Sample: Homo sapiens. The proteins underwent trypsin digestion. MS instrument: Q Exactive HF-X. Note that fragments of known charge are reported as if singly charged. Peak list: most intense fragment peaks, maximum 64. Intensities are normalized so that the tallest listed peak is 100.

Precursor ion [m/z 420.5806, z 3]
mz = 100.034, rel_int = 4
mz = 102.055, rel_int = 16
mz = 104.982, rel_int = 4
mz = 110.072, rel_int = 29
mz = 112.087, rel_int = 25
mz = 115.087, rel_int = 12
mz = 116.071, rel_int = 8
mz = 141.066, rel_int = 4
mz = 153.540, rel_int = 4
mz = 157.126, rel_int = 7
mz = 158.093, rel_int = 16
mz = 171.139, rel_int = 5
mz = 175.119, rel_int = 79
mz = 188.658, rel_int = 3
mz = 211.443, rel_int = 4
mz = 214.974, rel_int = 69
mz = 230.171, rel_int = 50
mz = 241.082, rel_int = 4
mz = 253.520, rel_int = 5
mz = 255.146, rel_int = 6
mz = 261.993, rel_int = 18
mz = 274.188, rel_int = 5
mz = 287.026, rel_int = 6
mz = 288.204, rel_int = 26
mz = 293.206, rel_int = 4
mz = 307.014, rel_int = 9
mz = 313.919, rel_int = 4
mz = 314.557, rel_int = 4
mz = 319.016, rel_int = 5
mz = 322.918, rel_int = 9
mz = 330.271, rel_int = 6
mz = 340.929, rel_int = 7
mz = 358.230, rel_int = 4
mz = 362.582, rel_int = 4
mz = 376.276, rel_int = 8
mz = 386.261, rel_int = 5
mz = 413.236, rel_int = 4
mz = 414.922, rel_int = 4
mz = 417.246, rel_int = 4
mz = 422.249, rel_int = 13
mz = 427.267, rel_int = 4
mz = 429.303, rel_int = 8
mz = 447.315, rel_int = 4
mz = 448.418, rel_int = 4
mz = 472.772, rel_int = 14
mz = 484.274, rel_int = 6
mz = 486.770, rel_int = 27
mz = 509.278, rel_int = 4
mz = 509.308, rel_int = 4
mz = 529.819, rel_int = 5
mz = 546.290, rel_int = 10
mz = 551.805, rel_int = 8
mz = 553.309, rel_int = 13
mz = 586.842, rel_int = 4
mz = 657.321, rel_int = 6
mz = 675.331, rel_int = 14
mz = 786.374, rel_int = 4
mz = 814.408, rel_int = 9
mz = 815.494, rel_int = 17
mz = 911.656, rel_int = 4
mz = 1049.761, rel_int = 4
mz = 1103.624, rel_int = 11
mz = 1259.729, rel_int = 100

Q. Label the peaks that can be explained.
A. y1 175.119; y2 288.204; y3 417.246; y4 546.290; y5 675.331; b2 429.303; b3++ 293.206; b5++ 422.249; b6++ 486.770; y1-NH3 158.093; y5-H2O 657.321; y6-NH3 814.408; precursor 1259.729; imm(E) 102.055; imm(R-NH3) 112.087; whole tag 230.171

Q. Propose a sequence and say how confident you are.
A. AK[+229.1629]REEELR
Confidence in the match: 99%

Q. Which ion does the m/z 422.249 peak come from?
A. The m/z 422.249 peak is b5++, meaning the first 5 residues (AKREE), charge 2+.

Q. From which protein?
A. Eukaryotic translation initiation factor 3 subunit A (EIF3A, Q14152), residues 835 to 842.

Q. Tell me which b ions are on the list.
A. b2, b3, b5 and b6.